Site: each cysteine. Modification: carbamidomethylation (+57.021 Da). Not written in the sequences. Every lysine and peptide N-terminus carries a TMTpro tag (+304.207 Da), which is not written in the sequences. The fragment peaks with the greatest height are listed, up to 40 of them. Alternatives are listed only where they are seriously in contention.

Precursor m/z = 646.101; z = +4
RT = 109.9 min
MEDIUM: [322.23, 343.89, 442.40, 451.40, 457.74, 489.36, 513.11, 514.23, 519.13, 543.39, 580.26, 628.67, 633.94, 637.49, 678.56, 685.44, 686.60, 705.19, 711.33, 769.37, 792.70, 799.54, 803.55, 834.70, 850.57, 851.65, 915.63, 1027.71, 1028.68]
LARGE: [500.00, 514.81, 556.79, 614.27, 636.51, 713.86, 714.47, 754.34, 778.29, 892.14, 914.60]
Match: LAFYDLQEADLDKEFR
Assignment confidence: 99%
Other contenders: n/a
Mods: only the fixed ones | Explained intensity: 65% | Cleavages seen: 11 of 15 | From protein: 2-oxoglutarate dehydrogenase-like, mitochondrial (Ogdhl, B2RXT3) | Neutral mass: 2580.375 Da
Assigned peaks:
322.23 y2
442.40 y4++
451.40 y3
489.36 b2
500.00 y5++
519.13 y10+++
556.79 y11+++
633.94 b8-H2O++
636.51 b3
637.49 b3 iso1
678.56 b9++
705.19 y9-H2O++
713.86 y9++
778.29 y10++
792.70 b11++
799.54 b4
834.70 y11++
892.14 y12++
914.60 b5
915.63 b5 iso1
1027.71 b6
1028.68 b6 iso1

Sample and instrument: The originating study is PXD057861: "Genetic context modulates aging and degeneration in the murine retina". organism=Mus musculus. Sample conditions: material: retina; mixed conditions: nine mouse strains at 4, 12 and 18 months, both sexes, plus pooled carrier channel. The protease here was trypsin. Recorded with CID fragmentation (instrument: Orbitrap Eclipse). Fragment masses are of low resolution, good to about 0.5 m/z.